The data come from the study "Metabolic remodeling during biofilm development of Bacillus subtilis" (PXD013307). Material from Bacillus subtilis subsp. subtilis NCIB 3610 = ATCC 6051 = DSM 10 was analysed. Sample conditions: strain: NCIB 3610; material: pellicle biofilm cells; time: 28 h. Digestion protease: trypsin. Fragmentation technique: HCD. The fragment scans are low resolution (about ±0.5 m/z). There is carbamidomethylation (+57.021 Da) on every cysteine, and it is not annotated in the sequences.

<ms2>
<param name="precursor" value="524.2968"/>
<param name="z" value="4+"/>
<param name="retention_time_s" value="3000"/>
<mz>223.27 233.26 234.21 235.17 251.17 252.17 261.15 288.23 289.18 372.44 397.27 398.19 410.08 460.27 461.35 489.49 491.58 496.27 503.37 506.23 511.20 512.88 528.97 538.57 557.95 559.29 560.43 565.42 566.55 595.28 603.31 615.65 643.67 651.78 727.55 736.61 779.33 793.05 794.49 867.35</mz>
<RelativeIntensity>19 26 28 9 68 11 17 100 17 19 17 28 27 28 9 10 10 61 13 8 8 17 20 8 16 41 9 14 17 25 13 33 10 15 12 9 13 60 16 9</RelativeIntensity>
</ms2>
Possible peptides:
1. LHFLLQDLHALPHVGDIR, 99%
PTMs: none; Chemical formula: C97H152N28O24; Precursor mass error: +2.2 ppm; Cleavages seen: 9 of 17; Source protein: L-Lysine--8-amino-7-oxononanoate transaminase (bioK, P53555); Position in protein: 351-368; Neutral mass: 2093.158 Da; Residues the ladder does not order: L1-H2, L5-L8, L11-H13, G15-D16, I17-R18
Peak identities:
y2: 288.23
y4: 460.27
y5: 559.29
y9^2+: 489.49
y10^2+: 557.95
y14^3+: 528.97
y16^3+: 615.65
b2: 251.17
b3: 398.19
b4: 511.20
b10^2+: 595.28
y7^2+ or b10^3+: 397.27
y4 isotope: 461.35
y5 isotope: 560.43